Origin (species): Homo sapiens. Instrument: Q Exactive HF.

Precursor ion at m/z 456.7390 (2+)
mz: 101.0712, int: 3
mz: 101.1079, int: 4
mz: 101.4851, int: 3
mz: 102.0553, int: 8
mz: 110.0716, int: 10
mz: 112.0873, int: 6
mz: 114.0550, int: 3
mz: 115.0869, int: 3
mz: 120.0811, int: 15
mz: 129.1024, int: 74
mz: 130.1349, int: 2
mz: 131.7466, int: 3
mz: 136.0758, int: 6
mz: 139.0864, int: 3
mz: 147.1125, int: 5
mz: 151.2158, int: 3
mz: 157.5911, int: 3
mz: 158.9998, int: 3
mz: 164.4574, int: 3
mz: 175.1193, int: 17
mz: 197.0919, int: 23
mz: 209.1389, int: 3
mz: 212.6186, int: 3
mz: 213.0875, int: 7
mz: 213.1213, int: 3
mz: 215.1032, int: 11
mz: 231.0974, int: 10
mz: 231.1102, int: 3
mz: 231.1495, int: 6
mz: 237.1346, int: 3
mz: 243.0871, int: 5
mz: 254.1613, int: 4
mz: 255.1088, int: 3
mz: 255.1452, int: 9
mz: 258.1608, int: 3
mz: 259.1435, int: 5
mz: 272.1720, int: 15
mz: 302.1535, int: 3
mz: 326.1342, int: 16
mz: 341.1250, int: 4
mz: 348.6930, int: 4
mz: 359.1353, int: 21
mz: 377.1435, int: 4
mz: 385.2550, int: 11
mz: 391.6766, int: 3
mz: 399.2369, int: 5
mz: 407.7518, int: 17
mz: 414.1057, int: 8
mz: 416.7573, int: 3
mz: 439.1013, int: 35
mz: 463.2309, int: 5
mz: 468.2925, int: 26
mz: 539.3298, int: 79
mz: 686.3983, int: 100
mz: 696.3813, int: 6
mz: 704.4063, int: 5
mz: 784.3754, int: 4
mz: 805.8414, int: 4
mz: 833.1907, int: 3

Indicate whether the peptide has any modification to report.
Yes, modified as follows: phosphorylation on T4.

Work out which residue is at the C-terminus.
Arginine (R)

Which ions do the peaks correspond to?
ion	m/z
y(1)	175.12
y(2)	272.17
y(3)	385.26
y(6)	784.38
y(2)-18	254.16
y(2)-17	255.15
y(4)-98	468.29
y(5)-98	539.33
y(6)-98	686.40
b(2)-18	258.16
b(2)-17	259.14
a(1)	101.11
p-98^2	407.75
Imm-R-17	112.09
Imm-F	120.08

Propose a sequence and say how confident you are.
KFAT[Phospho]LPR
Confidence in the match: near certain
Close rivals: -